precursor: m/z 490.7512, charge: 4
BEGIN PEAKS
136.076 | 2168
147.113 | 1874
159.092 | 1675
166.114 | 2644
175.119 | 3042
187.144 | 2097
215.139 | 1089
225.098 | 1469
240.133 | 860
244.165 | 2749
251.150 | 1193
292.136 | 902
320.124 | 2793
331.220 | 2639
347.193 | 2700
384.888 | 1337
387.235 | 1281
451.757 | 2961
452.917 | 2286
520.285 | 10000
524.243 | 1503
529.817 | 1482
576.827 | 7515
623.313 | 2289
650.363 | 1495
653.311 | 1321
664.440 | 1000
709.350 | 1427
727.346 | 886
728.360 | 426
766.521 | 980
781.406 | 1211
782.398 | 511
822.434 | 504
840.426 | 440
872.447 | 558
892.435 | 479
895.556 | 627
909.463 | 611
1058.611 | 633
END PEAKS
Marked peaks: y1 147.113, immonium W 159.092, b5 524.243, b6 623.313, y5 653.311, y6 781.406, y7-NH3 892.435, y7 909.463
Shortlist:
- ISHGEVLEWQKTFEEK (90%)
Theoretical neutral mass: 1958.9738 Da | Mass error: +1.0 ppm | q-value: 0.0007 | Protein match: Serrate RNA effector molecule homolog (Srrt, Q99MR6) | Position in protein: 653-668 | Protein's organism: Mus musculus

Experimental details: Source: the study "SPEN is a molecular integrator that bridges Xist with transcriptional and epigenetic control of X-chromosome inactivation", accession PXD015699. Biological source: Mus musculus. Nuclear extracts from 50 million cells, sonication and Benzonase digestion, overnight GFP-trap magnetic agarose immunoprecipitation, five washes. The sample: material: nuclear extract; extract: GFP-trap immunoprecipitate. Cleavage enzyme: trypsin. Measured on Q Exactive HF-X (HCD).